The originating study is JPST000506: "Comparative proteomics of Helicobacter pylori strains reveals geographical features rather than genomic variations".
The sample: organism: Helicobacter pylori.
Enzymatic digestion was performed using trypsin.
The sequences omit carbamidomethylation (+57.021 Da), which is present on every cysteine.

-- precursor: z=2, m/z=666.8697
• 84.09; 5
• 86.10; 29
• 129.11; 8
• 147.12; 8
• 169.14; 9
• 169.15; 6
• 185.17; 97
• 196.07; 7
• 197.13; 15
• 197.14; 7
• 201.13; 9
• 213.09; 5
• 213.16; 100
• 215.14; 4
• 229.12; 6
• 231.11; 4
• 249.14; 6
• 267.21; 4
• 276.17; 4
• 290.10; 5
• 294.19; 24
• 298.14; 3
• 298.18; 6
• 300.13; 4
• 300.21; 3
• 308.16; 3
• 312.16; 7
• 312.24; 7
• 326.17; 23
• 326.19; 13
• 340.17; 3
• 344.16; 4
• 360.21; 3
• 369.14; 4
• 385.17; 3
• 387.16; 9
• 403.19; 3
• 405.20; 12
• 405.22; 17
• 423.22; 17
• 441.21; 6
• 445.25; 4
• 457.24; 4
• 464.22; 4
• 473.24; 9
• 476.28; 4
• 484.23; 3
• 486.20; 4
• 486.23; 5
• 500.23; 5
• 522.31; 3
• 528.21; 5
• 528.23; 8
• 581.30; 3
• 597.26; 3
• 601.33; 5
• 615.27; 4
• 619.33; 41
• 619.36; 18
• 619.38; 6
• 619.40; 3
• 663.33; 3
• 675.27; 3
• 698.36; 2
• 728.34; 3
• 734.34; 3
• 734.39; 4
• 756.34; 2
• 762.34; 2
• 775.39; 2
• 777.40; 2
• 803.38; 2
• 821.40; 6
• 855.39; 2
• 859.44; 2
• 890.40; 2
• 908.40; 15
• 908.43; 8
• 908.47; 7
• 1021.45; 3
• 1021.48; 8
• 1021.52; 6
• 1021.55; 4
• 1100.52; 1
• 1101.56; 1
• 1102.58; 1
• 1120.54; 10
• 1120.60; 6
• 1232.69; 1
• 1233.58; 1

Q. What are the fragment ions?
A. 147.12 y1, 169.14 int(PV-CO), 185.17 a2, 197.13 int(PV), 213.09 int(DP), 213.16 b2, 229.12 int(VE), 290.10 int(SSD), 294.19 y2, 300.13 int(SDP), 312.16 int(DPV), 312.24 b3, 387.16 int(SSDP), 403.19 int(LSSD), 405.20 y3-H2O, 423.22 y3, 441.21 int(DPVE), 473.24 int(PVEF), 522.31 y4, 601.33 y5-H2O, 619.36 y5, 734.39 y6, 803.38 y7-H2O, 821.40 y7, 890.40 y8-H2O, 908.43 y8, 1021.52 y9, 1021.55 b10-H2O, 1102.58 y10-H2O, 1120.60 y10

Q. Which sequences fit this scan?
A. VLVLSSDPVEFK (secure, 99%)